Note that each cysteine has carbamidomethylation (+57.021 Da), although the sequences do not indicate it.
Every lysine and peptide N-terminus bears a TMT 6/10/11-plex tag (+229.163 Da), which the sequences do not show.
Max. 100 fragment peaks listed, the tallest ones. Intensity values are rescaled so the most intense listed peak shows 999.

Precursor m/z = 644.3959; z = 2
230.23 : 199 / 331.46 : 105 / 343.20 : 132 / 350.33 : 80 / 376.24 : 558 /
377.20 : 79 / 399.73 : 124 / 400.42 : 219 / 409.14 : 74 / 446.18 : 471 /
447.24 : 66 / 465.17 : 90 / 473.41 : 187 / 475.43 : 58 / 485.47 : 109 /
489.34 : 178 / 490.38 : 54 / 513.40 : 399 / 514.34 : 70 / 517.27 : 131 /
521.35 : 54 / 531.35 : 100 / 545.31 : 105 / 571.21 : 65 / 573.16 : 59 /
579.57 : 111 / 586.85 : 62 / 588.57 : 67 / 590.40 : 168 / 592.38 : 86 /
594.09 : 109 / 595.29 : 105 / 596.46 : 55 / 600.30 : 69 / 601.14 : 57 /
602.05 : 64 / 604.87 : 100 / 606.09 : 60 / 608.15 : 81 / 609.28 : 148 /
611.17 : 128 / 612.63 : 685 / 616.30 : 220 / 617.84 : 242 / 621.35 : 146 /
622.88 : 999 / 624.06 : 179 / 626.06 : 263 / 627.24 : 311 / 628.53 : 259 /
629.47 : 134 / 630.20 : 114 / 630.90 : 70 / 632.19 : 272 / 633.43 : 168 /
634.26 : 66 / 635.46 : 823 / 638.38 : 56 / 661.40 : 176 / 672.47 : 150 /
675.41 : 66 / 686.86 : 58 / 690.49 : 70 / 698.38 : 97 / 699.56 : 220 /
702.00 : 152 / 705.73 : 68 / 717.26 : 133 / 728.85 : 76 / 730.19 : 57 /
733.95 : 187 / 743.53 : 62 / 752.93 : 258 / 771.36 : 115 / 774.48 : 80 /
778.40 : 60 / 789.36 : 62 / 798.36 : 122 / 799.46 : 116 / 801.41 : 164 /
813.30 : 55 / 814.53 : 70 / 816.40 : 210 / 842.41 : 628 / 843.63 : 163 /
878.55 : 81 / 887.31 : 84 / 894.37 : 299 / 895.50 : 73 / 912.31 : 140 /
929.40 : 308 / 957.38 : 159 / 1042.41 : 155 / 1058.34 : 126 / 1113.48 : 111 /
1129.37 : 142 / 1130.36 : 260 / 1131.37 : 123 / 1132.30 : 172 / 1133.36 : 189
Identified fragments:
635.46,precursor-18^2
842.41,y8
446.18,b2
929.40,b7
616.30,b4
816.40,b6
957.38,y9
672.47,y6
717.26,b5
517.27,b3
798.36,b6-18
771.36,y7
447.24,b2 M+1
Peptide call: TDAVTVLLAR (confidence 99%)
Modified residues: only the fixed ones
Precursor mass error: +0.9 ppm
Matched intensity: 22%
Bond coverage: 7 of 9
Protein: Protein WWC3 (WWC3, Q9ULE0)
Observed mass: 1286.777 Da
Order taken from the database: L8-R10

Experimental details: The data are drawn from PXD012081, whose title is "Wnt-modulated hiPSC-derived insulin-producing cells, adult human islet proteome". The biological source of the sample is Homo sapiens. Recorded for this sample: run type: fraction series; material: hiPSC-derived pancreatic endocrine cells and adult pancreatic islets (mixed in TMT pool); extract: basic pH reversed-phase peptide fraction. Digestion was done with trypsin. Acquisition details: instrument Orbitrap Fusion, fragmentation CID. Fragment masses are of low resolution, good to about 0.5 m/z.